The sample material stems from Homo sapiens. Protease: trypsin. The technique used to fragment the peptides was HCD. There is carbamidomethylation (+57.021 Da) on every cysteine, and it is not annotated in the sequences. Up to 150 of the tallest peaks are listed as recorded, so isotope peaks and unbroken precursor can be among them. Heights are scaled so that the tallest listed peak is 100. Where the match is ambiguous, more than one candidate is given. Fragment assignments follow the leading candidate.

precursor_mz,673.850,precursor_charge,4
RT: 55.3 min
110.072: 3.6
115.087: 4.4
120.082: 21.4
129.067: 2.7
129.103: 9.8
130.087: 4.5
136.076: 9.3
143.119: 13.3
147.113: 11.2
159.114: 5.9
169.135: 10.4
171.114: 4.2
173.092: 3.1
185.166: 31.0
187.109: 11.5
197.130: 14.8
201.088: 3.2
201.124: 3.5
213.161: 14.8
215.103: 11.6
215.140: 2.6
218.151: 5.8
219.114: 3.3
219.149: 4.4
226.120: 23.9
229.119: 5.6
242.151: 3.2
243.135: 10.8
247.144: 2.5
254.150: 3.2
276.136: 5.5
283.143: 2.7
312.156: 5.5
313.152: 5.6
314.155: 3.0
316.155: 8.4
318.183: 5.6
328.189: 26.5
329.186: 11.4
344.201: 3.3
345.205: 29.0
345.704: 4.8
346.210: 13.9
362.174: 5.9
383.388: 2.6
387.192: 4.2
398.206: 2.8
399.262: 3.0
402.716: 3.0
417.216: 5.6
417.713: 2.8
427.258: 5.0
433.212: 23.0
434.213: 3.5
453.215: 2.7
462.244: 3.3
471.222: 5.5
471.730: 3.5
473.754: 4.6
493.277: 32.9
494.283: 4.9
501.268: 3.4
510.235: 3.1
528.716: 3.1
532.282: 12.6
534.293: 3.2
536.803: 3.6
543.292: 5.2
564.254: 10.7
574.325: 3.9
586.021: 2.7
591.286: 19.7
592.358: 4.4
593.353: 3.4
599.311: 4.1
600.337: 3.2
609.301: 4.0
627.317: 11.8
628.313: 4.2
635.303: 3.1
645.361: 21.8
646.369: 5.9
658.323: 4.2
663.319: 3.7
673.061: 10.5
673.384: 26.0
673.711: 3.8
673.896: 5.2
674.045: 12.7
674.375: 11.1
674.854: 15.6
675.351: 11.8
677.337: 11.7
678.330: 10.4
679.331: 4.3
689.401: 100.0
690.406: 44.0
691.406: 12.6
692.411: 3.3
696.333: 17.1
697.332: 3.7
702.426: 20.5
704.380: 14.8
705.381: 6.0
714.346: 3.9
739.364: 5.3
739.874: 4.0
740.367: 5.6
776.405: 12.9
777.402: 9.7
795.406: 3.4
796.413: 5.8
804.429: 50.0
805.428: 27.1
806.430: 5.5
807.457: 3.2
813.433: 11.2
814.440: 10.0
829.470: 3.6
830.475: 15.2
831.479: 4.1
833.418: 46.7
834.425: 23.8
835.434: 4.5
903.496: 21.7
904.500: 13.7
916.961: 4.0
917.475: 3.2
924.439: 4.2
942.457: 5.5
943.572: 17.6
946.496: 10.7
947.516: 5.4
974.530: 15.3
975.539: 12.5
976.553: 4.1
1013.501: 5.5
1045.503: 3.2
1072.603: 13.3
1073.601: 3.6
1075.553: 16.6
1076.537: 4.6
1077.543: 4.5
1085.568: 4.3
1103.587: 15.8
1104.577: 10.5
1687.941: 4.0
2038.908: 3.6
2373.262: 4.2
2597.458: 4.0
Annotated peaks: 120.082 Imm-F; 129.103 y1-H2O; 130.087 y1-NH3; 143.119 internal-AV-CO; 147.113 y1; 159.114 internal-VS-CO; 169.135 internal-PV-CO; 171.114 internal-AV; 173.092 internal-EA-CO; 185.166 a2; 187.109 internal-VS; 197.130 internal-PV; 201.088 internal-EA; 201.124 y2-NH3; 213.161 b2; 215.103 internal-DV; 218.151 y2; 219.114 internal-FA; 229.119 internal-ID; 247.144 y4 2+; 276.136 internal-FQ; 312.156 internal-VDP; 318.183 internal-VFA; 328.189 b3; 329.186 y3-NH3; 344.201 internal-PVF; 345.205 y6 2+; 345.704 y6 2+ M+1; 362.174 internal-DVF; 387.192 internal-SVEA; 399.262 a4; 402.716 y7 2+; 427.258 b4; 433.212 internal-DVFA; 434.213 internal-DVFA M+1; 493.277 y4; 494.283 y4 M+1; 543.292 y10-H2O 2+; 574.325 b5; 645.361 b6; 646.369 b6 M+1; 689.401 y6; 690.406 y6 M+1; 691.406 y6 M+2; 692.411 y6 M+3; 776.405 b7; 777.402 b7 M+1; 804.429 y7; 805.428 y7 M+1; 806.430 y7 M+2; 903.496 y8; 904.500 y8 M+1; 974.530 y9; 975.539 y9 M+1; 1085.568 y10-H2O; 1103.587 y10
Candidate: VIDVFAMPQ[Deamidated]SGTGVSVEAVDPVFQAK
P(correct): 75%
Could also be: VIDVFAMPQSGTGVSVEAVDPVFQAK with an M+1 precursor 25%
From protein: 26S proteasome non-ATPase regulatory subunit 14 (PSMD14, O00487); Residues: 69-94; Taxon: Homo sapiens; Measured neutral mass: 2691.371 Da